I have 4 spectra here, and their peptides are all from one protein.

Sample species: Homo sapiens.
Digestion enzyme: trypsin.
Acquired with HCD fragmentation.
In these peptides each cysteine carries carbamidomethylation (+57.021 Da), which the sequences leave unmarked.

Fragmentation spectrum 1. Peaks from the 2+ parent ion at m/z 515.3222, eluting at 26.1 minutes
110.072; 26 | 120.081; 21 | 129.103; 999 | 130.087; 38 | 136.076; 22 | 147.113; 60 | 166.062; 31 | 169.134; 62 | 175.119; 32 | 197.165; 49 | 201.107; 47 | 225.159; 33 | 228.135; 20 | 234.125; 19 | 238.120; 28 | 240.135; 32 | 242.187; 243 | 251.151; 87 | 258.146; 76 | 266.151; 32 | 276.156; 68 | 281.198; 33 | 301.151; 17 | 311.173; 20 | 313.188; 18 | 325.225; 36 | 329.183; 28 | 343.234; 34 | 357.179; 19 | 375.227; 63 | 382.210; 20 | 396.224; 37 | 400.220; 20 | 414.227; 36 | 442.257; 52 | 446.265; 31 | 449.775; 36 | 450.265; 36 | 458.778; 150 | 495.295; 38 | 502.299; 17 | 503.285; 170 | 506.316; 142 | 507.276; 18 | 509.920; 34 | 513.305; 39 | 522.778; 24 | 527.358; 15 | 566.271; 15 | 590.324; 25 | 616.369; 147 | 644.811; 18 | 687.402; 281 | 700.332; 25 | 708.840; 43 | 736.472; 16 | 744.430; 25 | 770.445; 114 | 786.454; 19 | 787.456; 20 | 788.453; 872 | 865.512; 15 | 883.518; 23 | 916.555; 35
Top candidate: LKTAIGAVEK 99%
Peak labels: 147.113 = y1 | 276.156 = y2 | 375.227 = y3 | 446.265 = y4 | 503.285 = y5 | 616.369 = y6 | 687.402 = y7 | 788.453 = y8 | 916.555 = y9 | 458.778 = y9²⁺ | 242.187 = b2 | 343.234 = b3 | 527.358 = b5 | 129.103 = y1-H2O | 130.087 = y1-NH3 | 258.146 = y2-H2O | 770.445 = y8-H2O | 449.775 = y9-H2O²⁺ | 450.265 = y9-NH3²⁺ | 225.159 = b2-NH3 | 325.225 = b3-H2O | 736.472 = b8-H2O | 865.512 = b9-H2O | 506.316 = precursor-H2O²⁺ | 228.135 = internal GAV | 313.188 = internal AIGA | 357.179 = internal GAVE

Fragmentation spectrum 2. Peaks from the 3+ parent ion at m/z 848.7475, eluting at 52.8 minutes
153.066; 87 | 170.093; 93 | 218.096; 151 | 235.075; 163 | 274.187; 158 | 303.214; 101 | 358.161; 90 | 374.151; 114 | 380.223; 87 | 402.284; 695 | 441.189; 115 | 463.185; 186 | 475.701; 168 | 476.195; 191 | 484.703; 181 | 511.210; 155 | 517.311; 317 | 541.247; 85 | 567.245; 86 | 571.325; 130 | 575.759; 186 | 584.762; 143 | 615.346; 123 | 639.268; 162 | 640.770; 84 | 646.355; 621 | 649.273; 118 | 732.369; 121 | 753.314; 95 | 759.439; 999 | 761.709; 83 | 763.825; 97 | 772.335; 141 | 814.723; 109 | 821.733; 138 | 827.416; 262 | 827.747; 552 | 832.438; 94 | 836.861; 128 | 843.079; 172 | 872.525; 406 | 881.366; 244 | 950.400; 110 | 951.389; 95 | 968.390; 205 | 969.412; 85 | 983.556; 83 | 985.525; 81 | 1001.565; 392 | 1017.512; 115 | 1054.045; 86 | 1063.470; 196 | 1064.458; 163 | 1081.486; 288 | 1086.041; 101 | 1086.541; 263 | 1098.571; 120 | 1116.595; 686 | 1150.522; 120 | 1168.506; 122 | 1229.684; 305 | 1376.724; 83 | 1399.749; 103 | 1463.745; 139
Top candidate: NMQHQNQSLSM(+15.99)LDEILEDVRK 99%
Peak labels: 303.214 = y2 | 402.284 = y3 | 517.311 = y4 | 646.355 = y5 | 759.439 = y6 | 380.223 = y6²⁺ | 872.525 = y7 | 1001.565 = y8 | 1116.595 = y9 | 1229.684 = y10 | 615.346 = y10²⁺ | 1376.724 = y11 | 1463.745 = y12 | 732.369 = y12²⁺ | 832.438 = y14²⁺ | 1017.512 = y17²⁺ | 1086.041 = y18²⁺ | 374.151 = b3 | 511.210 = b4 | 639.268 = b5 | 753.314 = b6 | 881.366 = b7 | 441.189 = b7²⁺ | 968.390 = b8 | 484.703 = b8²⁺ | 1081.486 = b9 | 541.247 = b9²⁺ | 1168.506 = b10 | 584.762 = b10²⁺ | 772.335 = b13²⁺ | 836.861 = b14²⁺ | 983.556 = y8-H2O | 1098.571 = y9-H2O | 1399.749 = y12-CH4SO | 1054.045 = y18-CH4SO²⁺ | 950.400 = b8-H2O | 951.389 = b8-NH3 | 475.701 = b8-H2O²⁺ | 476.195 = b8-NH3²⁺ | 1063.470 = b9-H2O | 1064.458 = b9-NH3 | 1150.522 = b10-H2O | 575.759 = b10-H2O²⁺ | 649.273 = b11-H2O²⁺ | 763.825 = b13-NH3²⁺ | 218.096 = a2 | 827.416 = precursor-CH4SO³⁺ | 843.079 = precursor-NH3³⁺ | 235.075 = internal SM(+15.99) | 358.161 = internal LDE | 463.185 = internal SM(+15.99)LD | 827.747 = precursor-CH4SO³⁺+i

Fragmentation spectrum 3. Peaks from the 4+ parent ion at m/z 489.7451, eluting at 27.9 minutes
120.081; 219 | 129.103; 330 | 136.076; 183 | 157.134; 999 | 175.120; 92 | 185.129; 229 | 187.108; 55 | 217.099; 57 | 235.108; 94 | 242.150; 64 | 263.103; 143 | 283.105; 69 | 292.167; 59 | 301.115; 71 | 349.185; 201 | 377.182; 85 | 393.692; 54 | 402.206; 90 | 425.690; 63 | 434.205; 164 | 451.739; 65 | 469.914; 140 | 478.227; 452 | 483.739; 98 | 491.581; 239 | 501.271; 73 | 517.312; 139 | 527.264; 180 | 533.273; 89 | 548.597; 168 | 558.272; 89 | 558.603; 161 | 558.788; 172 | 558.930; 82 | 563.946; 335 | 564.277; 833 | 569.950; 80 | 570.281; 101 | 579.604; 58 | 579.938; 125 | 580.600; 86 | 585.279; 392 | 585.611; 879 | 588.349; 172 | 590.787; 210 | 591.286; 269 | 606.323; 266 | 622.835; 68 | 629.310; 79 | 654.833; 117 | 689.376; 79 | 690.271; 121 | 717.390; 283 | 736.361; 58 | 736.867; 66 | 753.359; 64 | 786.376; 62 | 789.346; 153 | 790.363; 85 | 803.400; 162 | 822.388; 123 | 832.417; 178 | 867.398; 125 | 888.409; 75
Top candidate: ALQGDYKDVVNM(+15.99)KESSR 99%
Peak labels: 175.120 = y1 | 349.185 = y3 | 478.227 = y4 | 606.323 = y5 | 753.359 = y6 | 377.182 = y6²⁺ | 867.398 = y7 | 434.205 = y7²⁺ | 483.739 = y8²⁺ | 533.273 = y9²⁺ | 590.787 = y10²⁺ | 654.833 = y11²⁺ | 736.361 = y12²⁺ | 822.388 = y14²⁺ | 548.597 = y14³⁺ | 591.286 = y15³⁺ | 185.129 = b2 | 803.400 = y7-CH4SO | 402.206 = y7-CH4SO²⁺ | 425.690 = y7-NH3²⁺ | 451.739 = y8-CH4SO²⁺ | 501.271 = y9-CH4SO²⁺ | 558.788 = y10-CH4SO²⁺ | 622.835 = y11-CH4SO²⁺ | 157.134 = a2 | 301.115 = internal QGD | 136.076 = immonium Y | 736.867 = y12²⁺+i

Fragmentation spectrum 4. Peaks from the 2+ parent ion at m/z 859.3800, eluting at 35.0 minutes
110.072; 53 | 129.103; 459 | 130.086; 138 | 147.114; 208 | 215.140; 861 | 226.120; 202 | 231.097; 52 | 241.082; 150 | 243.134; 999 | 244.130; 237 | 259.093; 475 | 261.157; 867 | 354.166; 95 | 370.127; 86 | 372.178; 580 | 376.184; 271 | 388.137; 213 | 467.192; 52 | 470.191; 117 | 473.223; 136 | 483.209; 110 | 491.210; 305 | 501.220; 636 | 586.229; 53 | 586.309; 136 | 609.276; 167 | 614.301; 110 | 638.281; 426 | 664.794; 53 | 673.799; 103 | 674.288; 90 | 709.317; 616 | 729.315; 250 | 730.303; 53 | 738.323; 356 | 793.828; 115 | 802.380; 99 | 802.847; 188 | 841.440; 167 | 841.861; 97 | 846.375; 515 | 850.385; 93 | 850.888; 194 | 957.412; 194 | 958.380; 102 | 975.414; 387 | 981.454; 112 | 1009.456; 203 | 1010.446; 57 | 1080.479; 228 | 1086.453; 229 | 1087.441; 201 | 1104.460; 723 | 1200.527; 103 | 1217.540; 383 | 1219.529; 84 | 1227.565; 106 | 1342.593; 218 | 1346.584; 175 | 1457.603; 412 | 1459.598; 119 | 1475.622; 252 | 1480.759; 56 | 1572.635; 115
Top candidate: LEEEIEEHAFDDNK 90%
Peak labels: 147.114 = y1 | 261.157 = y2 | 376.184 = y3 | 491.210 = y4 | 638.281 = y5 | 709.317 = y6 | 846.375 = y7 | 975.414 = y8 | 1104.460 = y9 | 1217.540 = y10 | 609.276 = y10²⁺ | 1346.584 = y11 | 673.799 = y11²⁺ | 1475.622 = y12 | 738.323 = y12²⁺ | 802.847 = y13²⁺ | 243.134 = b2 | 372.178 = b3 | 501.220 = b4 | 614.301 = b5 | 1009.456 = b8 | 1080.479 = b9 | 1227.565 = b10 | 1342.593 = b11 | 1457.603 = b12 | 729.315 = b12²⁺ | 129.103 = y1-H2O | 130.086 = y1-NH3 | 244.130 = y2-NH3 | 957.412 = y8-H2O | 958.380 = y8-NH3 | 1086.453 = y9-H2O | 1087.441 = y9-NH3 | 1200.527 = y10-NH3 | 664.794 = y11-H2O²⁺ | 793.828 = y13-H2O²⁺ | 354.166 = b3-H2O | 483.209 = b4-H2O | 215.140 = a2 | 473.223 = a4 | 586.309 = a5 | 981.454 = a8 | 850.385 = precursor-H2O²⁺ | 231.097 = internal EE-CO | 241.082 = internal EE-H2O | 259.093 = internal EE | 370.127 = internal EEE-H2O | 388.137 = internal EEE | 467.192 = internal EEHA | 110.072 = immonium H

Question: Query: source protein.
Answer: Transmembrane and coiled-coil domain-containing protein 3 (TMCO3, Q6UWJ1).

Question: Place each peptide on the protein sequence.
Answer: LKTAIGAVEK (71-80), ALQGDYKDVVNMKESSR (120-136), NMQHQNQSLSMLDEILEDVRK (169-189), LEEEIEEHAFDDNK (194-207).

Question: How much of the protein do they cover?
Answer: 62 out of 677 residues (9%).